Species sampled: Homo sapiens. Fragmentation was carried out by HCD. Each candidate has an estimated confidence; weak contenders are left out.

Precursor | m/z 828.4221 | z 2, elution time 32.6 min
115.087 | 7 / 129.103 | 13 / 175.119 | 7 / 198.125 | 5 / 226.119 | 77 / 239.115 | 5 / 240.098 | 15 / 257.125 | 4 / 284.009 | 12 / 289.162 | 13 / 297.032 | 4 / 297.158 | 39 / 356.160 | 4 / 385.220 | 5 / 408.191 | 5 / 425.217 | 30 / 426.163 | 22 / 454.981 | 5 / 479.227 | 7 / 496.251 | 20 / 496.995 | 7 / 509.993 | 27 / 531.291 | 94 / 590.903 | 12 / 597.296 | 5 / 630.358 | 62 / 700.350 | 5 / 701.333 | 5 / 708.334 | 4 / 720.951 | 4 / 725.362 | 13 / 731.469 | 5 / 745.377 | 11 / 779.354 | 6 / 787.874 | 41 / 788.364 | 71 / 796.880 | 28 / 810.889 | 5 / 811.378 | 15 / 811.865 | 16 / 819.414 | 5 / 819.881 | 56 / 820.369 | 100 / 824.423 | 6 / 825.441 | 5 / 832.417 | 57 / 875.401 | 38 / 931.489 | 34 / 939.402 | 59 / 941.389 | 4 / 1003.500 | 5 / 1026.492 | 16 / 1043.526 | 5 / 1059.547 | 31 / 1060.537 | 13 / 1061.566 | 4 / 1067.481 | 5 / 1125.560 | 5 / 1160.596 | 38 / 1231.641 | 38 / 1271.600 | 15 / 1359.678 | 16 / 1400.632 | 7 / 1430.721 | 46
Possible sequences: {"PQAQATQVSDVPATSR": "99%"}
PTMs: none; Mass error: +1.3 ppm; Intensity explained: 50%; Bonds covered: 11 of 15; From protein: Coiled-coil domain-containing protein 22 (CCDC22, O60826); Protein positions: 305-320; Neutral mass: 1654.830 Da; Order not fixed by the main ion series: P1-Q2, P12-S15
Explained peaks:
175.119	y(1)+
198.125	a(2)+
226.119	b(2)+
297.158	b(3)+
408.191	b(4)-NH3+
425.217	b(4)+
479.227	b(5)-NH3+
496.251	b(5)+
531.291	y(5)+
597.296	b(6)+
630.358	y(6)+
708.334	b(7)-NH3+
725.362	b(7)+
745.377	y(7)+
819.414	precursor-H2O++
824.423	b(8)+
832.417	y(8)+
931.489	y(9)+
1026.492	b(10)+
1059.547	y(10)+
1125.560	b(11)+
1160.596	y(11)+
1231.641	y(12)+
1359.678	y(13)+
1430.721	y(14)+